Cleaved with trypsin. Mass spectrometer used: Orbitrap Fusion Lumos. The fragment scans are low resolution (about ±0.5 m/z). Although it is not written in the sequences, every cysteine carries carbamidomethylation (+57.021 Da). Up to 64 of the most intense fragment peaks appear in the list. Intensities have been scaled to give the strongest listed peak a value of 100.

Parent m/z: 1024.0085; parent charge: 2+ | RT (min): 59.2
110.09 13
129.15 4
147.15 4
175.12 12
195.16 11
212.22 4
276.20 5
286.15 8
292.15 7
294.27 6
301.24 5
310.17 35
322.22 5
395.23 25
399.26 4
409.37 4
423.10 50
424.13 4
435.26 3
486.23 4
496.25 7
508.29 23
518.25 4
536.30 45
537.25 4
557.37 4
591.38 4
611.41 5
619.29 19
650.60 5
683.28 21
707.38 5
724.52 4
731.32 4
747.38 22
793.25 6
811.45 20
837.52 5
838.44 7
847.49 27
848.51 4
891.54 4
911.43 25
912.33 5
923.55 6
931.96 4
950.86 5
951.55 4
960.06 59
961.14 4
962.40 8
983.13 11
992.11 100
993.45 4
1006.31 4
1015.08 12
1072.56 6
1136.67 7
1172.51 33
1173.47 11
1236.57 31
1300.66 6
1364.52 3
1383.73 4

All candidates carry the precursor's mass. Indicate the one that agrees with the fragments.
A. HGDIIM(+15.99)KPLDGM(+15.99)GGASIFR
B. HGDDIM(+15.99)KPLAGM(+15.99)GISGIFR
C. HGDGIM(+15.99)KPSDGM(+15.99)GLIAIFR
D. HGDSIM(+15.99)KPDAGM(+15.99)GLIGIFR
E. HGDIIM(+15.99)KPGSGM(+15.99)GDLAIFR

A
b and y ions matched: 16 for A, 6 for B, 7 for C, 5 for D and 12 for E.

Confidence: very high
Assigned peaks:
423.10	b4
536.30	b5
310.17	b3
1236.57	y12
911.43	y9
395.23	a4
508.29	a5
747.38	y14-18^2
683.28	b6
811.45	b7
619.29	y12^2
175.12	y1
1015.08	precursor-18^2
195.16	b2
292.15	b3-18
1136.67	b10
322.22	y2
707.38	y7
912.33	y9+i
518.25	b5-18
537.25	b5+i
424.13	b4+i
891.54	b8-17
435.26	y3